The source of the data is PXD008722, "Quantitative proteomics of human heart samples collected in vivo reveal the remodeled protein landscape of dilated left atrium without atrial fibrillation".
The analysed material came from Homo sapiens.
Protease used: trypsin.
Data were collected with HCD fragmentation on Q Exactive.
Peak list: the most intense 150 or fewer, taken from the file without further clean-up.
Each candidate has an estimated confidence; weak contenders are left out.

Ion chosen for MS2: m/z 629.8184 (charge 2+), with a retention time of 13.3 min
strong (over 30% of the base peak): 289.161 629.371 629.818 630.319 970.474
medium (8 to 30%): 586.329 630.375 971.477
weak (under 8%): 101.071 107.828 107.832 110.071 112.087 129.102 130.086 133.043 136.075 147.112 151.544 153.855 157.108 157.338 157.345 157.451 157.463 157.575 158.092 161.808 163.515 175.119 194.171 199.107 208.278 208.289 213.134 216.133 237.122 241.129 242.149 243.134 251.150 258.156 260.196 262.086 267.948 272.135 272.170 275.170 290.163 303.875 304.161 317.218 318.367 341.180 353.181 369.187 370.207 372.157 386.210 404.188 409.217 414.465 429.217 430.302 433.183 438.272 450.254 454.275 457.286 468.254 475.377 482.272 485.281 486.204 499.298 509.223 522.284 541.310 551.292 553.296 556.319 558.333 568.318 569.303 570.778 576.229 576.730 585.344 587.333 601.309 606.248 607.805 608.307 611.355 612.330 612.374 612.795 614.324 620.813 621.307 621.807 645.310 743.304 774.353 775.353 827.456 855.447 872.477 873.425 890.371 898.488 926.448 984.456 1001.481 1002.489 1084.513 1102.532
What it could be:
1. TRQVC(cam)PLDNR (0.99)
PTMs: carbamidomethylation on C5 | Calculated monoisotopic mass: 1257.6248 Da | Bond coverage: 7 of 9 | Measured neutral mass: 1257.622 Da | Residues whose order the peaks leave open: T1-R2, P6-L7
Fragment assignments: 101.071 immonium Q; 112.087 immonium R-NH3; 133.043 immonium C(cam); 157.108 y1-H2O; 158.092 y1-NH3; 175.119 y1; 241.129 b2-NH3; 258.156 b2; 272.135 y2-NH3; 289.161 y2; 290.163 y2 isotope; 369.187 b3-NH3; 386.210 b3; 404.188 y3; 457.286 a4; 468.254 b4-NH3; 485.281 b4; 486.204 int(C(cam)PLD); 570.778 y9-NH3 2+; 614.324 y5; 620.813 precursor-H2O 2+; 621.307 precursor-NH3 2+; 621.807 precursor-NH3 2+ isotope; 629.818 precursor 2+; 630.319 precursor 2+ isotope; 645.310 b5; 774.353 y6; 775.353 y6 isotope; 827.456 a7; 855.447 b7; 873.425 y7; 970.474 b8; 971.477 b8 isotope; 984.456 y8-NH3; 1001.481 y8; 1002.489 y8 isotope; 1084.513 b9